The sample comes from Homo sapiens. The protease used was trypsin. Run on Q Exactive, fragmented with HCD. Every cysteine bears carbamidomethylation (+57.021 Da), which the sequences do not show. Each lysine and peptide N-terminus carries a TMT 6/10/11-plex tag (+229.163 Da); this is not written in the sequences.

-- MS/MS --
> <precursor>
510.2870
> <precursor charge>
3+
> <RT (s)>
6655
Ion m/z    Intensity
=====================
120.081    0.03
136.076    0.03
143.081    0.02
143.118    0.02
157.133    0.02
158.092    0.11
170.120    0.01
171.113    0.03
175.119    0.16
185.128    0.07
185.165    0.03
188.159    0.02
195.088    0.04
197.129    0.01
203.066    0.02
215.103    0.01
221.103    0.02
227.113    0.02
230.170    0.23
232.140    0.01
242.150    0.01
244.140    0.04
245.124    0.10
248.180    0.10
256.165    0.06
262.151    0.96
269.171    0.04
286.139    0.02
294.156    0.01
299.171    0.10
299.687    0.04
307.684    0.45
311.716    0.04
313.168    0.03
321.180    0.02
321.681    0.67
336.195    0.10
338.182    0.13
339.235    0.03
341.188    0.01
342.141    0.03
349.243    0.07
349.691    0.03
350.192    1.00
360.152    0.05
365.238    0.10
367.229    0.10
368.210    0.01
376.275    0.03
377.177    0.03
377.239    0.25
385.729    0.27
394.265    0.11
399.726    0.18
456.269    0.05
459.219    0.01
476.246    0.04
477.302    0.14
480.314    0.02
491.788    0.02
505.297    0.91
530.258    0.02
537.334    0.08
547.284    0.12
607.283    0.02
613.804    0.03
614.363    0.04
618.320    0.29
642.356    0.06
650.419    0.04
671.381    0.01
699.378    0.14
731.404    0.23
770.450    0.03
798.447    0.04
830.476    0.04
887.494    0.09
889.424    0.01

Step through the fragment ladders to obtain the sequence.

Precursor at m/z 510.2870 and 3+, hence neutral mass 1527.839 Da.

y series, C-terminal end first, starting from the mass of water plus a proton (19.018):
y1 175.119: +156.101 = R
y2 262.151: +87.032 = S
y3 377.177: +115.026 = D
y4 476.246: +99.069 = V
y5 547.284: +71.038 = A
y6 618.320: +71.036 = A
y7 731.404: +113.084 = L/I
y8 830.476: +99.072 = V
y9 887.494: +57.018 = G
Delta (MH+ - last y): 641.35 = residues not identified by this step

b ladder from the N-terminus, baseline proton = 1.007:
b1 377.239: +376.232 = F with the terminal +229.16
b2 505.297: +128.058 = Q
b3 642.356: +137.059 = H
b4 699.378: +57.022 = G
b5 798.447: +99.069 = V

We match the spectrum to FQHGVIAAVDSR, calculated mass 1527.836 Da. Note that the steps do not separate L from I.

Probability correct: 99%
Labelled peaks:
120.081 → imm(F)
143.081 → int AA
143.118 → int AV-28
157.133 → int IA-28
158.092 → y1-17
171.113 → int AV
175.119 → y1
185.128 → int IA
195.088 → int HG
203.066 → int DS
215.103 → int VD
230.170 → whole tag
242.150 → int AAV
244.140 → y2-18
245.124 → y2-17
256.165 → int IAA
262.151 → y2
286.139 → int AVD
294.156 → int HGV
313.168 → b3-17^2
321.681 → b3^2
341.188 → b4-18^2
349.243 → a1
350.192 → b4^2
360.152 → y3-17
377.177 → y3
377.239 → b1
399.726 → b5^2
456.269 → b6^2
459.219 → y4-17
476.246 → y4
477.302 → a2
491.788 → b7^2
505.297 → b2
530.258 → y5-17
547.284 → y5
614.363 → a3
618.320 → y6
642.356 → b3
671.381 → a4
699.378 → b4
731.404 → y7
770.450 → a5
798.447 → b5
830.476 → y8
887.494 → y9